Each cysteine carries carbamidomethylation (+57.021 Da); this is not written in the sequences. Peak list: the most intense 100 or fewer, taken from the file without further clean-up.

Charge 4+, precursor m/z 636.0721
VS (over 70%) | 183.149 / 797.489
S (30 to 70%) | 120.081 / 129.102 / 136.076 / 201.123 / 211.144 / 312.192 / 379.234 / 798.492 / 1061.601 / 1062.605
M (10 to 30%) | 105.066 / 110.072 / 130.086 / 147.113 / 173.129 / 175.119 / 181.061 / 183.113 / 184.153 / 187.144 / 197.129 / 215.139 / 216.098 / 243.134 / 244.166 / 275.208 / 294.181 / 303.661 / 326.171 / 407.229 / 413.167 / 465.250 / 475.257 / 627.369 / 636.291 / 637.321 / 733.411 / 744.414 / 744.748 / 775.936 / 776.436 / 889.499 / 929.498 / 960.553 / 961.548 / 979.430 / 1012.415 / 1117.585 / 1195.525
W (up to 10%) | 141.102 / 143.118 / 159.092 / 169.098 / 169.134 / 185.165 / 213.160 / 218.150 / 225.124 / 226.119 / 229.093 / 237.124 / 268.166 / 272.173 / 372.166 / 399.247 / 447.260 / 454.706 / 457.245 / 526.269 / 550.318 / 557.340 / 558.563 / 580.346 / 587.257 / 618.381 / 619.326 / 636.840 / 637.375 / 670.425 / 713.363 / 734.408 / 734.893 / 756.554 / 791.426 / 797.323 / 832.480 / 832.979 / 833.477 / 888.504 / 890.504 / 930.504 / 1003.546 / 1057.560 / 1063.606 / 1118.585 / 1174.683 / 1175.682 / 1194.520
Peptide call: SQYAHYFDLSLVNNGVDETLKK
Estimated confidence: high
Modified residues: none
Monoisotopic mass: 2540.2547 Da
Mass error: +1.8 ppm
Intensity explained: 21%
Protein match: 55 kDa erythrocyte membrane protein (MPP1, Q00013)
Location: 424-445
Fragment ions:
m/z 110.072: H immonium
m/z 120.081: F immonium
m/z 129.102: y1-H2O
m/z 130.086: y1-NH3
m/z 136.076: Y immonium
m/z 147.113: y1
m/z 216.098: b2
m/z 275.208: y2
m/z 587.257: b5
m/z 618.381: y5
m/z 733.411: y6
m/z 734.408: y6 isotope
m/z 832.480: y7
m/z 889.499: y8
m/z 890.504: y8 isotope
m/z 1003.546: y9
m/z 1012.415: b8
m/z 1117.585: y10
m/z 1118.585: y10 isotope
m/z 1194.520: b10-H2O

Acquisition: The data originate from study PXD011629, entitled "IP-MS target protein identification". Experimental condition: material: SDS-PAGE gel band of immunoprecipitate; treatment: immunoprecipitation with monoclonal antibody; extract: antibody pull-down, in-gel digest. Digestion was done with trypsin. Tandem mass spectra were obtained by HCD.